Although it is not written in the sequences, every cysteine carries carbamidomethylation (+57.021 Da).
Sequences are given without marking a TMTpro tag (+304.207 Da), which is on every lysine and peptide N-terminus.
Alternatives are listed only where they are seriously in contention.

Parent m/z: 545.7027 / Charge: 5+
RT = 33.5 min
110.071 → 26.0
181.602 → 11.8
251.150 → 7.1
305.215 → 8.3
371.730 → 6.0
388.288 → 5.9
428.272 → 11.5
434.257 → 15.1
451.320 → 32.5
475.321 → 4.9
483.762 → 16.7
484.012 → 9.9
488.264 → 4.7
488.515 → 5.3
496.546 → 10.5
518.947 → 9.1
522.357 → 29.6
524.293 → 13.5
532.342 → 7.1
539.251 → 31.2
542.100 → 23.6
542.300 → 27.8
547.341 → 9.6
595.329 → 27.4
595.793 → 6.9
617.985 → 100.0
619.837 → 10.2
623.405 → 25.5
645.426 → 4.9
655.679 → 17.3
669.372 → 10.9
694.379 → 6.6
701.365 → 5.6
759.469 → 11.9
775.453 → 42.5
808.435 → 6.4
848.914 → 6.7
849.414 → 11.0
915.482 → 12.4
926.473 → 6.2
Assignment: EILDSRGNPTVEVDLHTAK with a sodium ion in place of a proton (+21.982 Da) (unlocalised)
Conf.: very likely
From protein: Beta-enolase (Eno3, P21550)
Neutral mass: 2723.477 Da
Peaks accounted for: [(451.320, "y1+"), (522.357, "y2+"), (623.405, "y3+"), (619.837, "y8++"), (669.372, "y9++"), (434.257, "b1+"), (547.341, "b2+"), (775.453, "b4+"), (595.329, "b8++"), (694.379, "b10++"), (808.435, "b12++"), (926.473, "b14++"), (701.365, "b16+++"), (371.730, "y4-H2O++"), (428.272, "y5-H2O++"), (542.100, "p-H2O^5"), (542.300, "p-NH3^5"), (251.150, "int. LH"), (110.071, "imm. H"), (305.215, "cleaved tag")]

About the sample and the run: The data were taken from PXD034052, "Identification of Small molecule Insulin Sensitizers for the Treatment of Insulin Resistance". Species: Mus musculus. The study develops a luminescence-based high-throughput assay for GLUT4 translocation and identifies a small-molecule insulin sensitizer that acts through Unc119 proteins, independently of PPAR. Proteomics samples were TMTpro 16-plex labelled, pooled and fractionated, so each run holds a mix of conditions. Recorded for this sample: multiplex: pooled TMTpro-16plex channels of mixed experimental conditions. The proteins were cleaved with trypsin. How were the spectra acquired? On Orbitrap Eclipse, using HCD.